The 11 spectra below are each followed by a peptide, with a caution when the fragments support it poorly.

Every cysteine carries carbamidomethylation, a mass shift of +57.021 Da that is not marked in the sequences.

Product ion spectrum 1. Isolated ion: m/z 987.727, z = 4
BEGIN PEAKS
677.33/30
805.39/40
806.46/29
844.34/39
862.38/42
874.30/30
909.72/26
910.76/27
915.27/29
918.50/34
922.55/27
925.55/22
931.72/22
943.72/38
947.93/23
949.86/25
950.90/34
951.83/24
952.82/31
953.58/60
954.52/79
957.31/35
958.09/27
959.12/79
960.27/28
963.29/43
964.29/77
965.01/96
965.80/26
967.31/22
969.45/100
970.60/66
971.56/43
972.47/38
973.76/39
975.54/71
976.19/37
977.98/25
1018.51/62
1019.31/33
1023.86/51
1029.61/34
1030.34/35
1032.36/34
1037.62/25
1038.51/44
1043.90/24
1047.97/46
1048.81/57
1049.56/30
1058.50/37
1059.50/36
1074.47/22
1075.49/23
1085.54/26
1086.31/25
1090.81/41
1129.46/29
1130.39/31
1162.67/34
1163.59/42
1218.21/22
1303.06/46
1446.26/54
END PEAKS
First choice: LECSAAIVEGSPDVFIGGEQVTYLDIQPEFPPWQR
Match probability: 50%
Alternative assignments: EGIMNVFALSALSGLMFFSSLTYAANYVDASVSGGTEK (prob. 15%)
Marked peaks under the best match: {"844.34": "b8", "1030.34": "b10 or b20(2+)", "1130.39": "y19(2+) or b22(2+)"}

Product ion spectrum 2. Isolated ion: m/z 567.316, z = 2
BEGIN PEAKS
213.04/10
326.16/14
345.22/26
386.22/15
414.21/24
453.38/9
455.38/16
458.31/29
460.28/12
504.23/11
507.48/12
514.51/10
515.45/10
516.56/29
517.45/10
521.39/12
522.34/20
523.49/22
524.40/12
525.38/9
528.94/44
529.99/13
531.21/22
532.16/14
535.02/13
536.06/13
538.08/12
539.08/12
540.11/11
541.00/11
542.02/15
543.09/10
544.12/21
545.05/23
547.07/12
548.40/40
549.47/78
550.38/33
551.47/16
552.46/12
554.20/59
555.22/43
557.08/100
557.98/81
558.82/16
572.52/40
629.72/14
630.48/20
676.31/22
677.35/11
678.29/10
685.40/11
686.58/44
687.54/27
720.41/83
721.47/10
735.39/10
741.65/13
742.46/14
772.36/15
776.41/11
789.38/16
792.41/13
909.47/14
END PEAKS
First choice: ADNIYVIGLR
Match probability: 99%
Alternative assignments: none
PTMs: none; Chemical formula: C51H84N14O15; Backbone bonds with an ion: 3 of 9
Marked peaks: {"345.22": "y3", "386.22": "a4", "414.21": "b4", "458.31": "y4", "676.31": "b6", "677.35": "b6 M+1", "720.41": "y6", "721.47": "y6 M+1", "772.36": "b7-NH3", "789.38": "b7"}

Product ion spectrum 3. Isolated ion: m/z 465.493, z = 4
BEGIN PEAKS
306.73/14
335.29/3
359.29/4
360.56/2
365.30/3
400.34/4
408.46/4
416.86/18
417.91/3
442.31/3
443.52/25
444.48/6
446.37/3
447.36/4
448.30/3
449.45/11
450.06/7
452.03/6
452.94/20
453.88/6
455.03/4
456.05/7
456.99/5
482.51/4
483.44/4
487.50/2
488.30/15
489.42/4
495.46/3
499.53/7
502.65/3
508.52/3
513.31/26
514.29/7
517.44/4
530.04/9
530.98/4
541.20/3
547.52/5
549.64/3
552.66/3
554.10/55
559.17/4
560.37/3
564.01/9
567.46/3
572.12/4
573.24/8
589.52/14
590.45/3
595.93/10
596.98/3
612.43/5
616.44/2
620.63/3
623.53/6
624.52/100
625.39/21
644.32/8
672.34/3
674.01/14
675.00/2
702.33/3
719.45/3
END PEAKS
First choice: AAGAELVGMEDLADQIKK
Match probability: 99%
Alternative assignments: none
PTMs: none; Chemical formula: C79H135N21O28S; Backbone bonds with an ion: 5 of 17
Marked peaks: {"416.86": "y11(3+)", "513.31": "b6", "514.29": "b6 M+1", "554.10": "y15(3+)", "595.93": "y10(2+)", "612.43": "b7", "624.52": "y11(2+)", "674.01": "y12(2+)", "702.33": "y6"}

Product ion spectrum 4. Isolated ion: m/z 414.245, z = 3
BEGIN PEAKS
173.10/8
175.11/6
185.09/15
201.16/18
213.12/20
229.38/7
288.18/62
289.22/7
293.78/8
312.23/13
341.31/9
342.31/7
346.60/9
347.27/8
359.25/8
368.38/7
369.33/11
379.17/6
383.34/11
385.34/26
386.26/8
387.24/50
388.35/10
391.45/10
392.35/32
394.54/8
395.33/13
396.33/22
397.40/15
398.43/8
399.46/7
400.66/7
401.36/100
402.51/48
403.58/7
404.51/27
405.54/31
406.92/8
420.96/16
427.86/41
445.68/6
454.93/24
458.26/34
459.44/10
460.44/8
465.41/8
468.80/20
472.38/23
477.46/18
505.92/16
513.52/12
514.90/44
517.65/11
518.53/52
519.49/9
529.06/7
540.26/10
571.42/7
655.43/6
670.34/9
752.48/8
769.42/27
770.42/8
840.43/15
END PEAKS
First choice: VLVVEDNALLR
Match probability: 90%
Alternative assignments: none
PTMs: none; Chemical formula: C55H97N15O17; Backbone bonds with an ion: 9 of 10
Marked peaks: {"175.11": "y1", "185.09": "a2", "201.16": "y3(2+)", "213.12": "b2", "288.18": "y2", "293.78": "y5(2+)", "312.23": "b3", "383.34": "a4 or y3-H2O", "385.34": "b7(2+)", "401.36": "y3", "420.96": "b8(2+)", "465.41": "y8(2+)", "472.38": "y4", "477.46": "b9(2+)", "514.90": "y9(2+)", "540.26": "b5", "571.42": "y10(2+)", "655.43": "b6", "752.48": "b7-NH3", "769.42": "b7", "770.42": "b7 M+1", "840.43": "b8"}

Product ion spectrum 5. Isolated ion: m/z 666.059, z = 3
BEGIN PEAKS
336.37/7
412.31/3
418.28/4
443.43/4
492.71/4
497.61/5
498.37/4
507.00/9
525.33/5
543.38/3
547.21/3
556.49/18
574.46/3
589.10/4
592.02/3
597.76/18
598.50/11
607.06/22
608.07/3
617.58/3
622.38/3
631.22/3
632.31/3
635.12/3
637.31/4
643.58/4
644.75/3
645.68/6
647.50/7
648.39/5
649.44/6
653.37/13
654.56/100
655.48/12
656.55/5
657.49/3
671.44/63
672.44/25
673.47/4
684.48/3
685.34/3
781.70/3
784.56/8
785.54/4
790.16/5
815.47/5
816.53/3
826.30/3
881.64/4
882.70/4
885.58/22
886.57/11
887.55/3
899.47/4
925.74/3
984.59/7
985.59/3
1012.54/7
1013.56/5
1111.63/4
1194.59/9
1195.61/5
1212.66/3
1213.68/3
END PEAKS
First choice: LTLDQINTLVTLPGVSALK
Match probability: 99%
Alternative assignments: none
PTMs: none; Chemical formula: C90H158N22O28; Backbone bonds with an ion: 8 of 18
Marked peaks: {"418.28": "y4", "507.00": "b9(2+)", "556.49": "b10(2+)", "574.46": "y6", "597.76": "b11-H2O(2+)", "607.06": "b11(2+)", "653.37": "y7-H2O", "654.56": "b12-H2O(2+)", "671.44": "y7", "672.44": "y7 M+1", "684.48": "b6", "784.56": "y8", "785.54": "y8 M+1", "885.58": "y9", "886.57": "y9 M+1", "899.47": "b8", "984.59": "y10", "985.59": "y10 M+1", "1012.54": "b9", "1013.56": "b9 M+1", "1111.63": "b10", "1212.66": "b11", "1213.68": "b11 M+1"}

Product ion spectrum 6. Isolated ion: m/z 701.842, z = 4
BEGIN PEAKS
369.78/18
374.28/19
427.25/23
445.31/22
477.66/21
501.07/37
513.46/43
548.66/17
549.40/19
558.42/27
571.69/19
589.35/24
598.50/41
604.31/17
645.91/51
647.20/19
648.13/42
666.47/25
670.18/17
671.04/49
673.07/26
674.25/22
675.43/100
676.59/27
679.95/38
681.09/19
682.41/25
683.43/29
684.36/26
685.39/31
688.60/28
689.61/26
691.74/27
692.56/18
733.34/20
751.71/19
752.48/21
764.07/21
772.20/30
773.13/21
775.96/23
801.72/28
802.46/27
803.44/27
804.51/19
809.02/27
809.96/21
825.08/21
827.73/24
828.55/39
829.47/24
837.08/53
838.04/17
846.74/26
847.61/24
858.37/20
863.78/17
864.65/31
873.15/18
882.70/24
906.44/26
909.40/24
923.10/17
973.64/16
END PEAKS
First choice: unassigned

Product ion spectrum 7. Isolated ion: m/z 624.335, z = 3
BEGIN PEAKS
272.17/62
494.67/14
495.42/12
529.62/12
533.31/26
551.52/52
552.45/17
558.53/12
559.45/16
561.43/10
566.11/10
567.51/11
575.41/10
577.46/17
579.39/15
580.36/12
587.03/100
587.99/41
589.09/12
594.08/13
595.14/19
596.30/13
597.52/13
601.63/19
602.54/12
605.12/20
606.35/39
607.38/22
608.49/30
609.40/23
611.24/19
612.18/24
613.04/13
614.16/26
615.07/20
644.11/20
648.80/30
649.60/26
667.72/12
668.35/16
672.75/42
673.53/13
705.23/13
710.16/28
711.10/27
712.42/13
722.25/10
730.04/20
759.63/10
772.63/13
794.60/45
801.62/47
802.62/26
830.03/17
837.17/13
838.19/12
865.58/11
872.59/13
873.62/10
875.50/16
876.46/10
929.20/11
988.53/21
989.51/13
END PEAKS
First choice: no confident match

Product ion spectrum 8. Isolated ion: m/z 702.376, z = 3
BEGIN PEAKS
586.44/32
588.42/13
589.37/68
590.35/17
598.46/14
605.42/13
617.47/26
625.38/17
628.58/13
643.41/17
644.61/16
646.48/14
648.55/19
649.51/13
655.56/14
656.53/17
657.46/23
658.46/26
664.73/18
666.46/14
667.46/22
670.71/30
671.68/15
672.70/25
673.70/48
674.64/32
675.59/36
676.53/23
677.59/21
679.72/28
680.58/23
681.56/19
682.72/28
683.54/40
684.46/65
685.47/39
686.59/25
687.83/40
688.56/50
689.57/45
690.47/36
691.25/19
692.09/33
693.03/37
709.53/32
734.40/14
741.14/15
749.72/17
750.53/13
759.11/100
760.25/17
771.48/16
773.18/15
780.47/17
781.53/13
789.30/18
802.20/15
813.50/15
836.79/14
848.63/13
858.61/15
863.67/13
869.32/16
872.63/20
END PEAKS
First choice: ATTTPVEADAYLIAVPTPFK
Match probability: 50%
Alternative assignments: none
Marked peaks: {"589.37": "y5", "590.35": "y5 M+1", "688.56": "y6", "709.53": "b14(2+)", "759.11": "b15(2+)", "771.48": "b8", "872.63": "y8"}

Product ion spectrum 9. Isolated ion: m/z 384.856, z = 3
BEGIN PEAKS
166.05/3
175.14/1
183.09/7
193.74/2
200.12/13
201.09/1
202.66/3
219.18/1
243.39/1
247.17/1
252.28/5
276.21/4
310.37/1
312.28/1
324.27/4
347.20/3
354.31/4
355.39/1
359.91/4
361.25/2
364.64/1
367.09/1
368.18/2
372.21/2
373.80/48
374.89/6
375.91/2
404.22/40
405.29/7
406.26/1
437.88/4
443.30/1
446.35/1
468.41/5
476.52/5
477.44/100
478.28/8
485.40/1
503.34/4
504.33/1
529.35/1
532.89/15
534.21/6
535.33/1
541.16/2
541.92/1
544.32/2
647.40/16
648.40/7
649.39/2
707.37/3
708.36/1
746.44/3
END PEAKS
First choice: AQFVYTMHR
Match probability: 98%
Alternative assignments: none
PTMs: none; Chemical formula: C52H77N15O13S; Backbone bonds with an ion: 3 of 8
Marked peaks: {"183.09": "b2-NH3", "200.12": "b2", "347.20": "b3", "354.31": "y5(2+)", "477.44": "y7(2+)", "707.37": "y5", "708.36": "y5 M+1"}

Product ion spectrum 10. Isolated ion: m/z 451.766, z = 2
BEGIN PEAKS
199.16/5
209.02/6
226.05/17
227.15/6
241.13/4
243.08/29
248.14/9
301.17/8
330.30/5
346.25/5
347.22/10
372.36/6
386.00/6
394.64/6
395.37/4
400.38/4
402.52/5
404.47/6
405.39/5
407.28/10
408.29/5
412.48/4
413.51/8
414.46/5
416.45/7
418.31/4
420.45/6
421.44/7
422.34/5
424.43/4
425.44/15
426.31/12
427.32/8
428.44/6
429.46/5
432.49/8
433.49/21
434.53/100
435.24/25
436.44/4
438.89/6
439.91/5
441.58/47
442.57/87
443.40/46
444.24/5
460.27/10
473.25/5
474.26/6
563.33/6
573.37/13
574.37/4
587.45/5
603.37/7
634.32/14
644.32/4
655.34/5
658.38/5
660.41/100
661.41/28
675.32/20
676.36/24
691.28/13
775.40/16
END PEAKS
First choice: NQSLLVTK
Match probability: 95%
Alternative assignments: none
PTMs: none; Chemical formula: C39H71N11O13; Backbone bonds with an ion: 5 of 7
Marked peaks: {"226.05": "b2-NH3", "243.08": "b2", "248.14": "y2", "347.22": "y3", "442.57": "precursor-H2O(2+)", "460.27": "y4", "573.37": "y5", "574.37": "y5 M+1", "655.34": "b6", "660.41": "y6", "661.41": "y6 M+1"}

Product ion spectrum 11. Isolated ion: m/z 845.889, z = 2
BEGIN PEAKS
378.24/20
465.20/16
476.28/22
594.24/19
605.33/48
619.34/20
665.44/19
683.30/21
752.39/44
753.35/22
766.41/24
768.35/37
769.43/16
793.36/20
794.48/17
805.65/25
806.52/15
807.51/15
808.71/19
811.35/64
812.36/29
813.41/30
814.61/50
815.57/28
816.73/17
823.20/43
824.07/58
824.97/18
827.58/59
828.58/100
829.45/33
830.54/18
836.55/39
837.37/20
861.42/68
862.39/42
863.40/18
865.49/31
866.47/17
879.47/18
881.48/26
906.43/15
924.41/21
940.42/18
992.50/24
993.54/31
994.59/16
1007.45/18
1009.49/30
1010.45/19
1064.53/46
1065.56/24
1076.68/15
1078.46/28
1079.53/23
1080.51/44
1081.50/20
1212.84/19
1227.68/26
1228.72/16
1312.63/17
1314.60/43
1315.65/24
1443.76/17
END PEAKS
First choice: unidentified

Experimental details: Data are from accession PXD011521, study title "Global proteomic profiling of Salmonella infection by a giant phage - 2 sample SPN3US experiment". Enzyme used for proteolysis: trypsin. Acquired on LTQ Orbitrap Velos. Fragment m/z values are accurate only to about 0.5.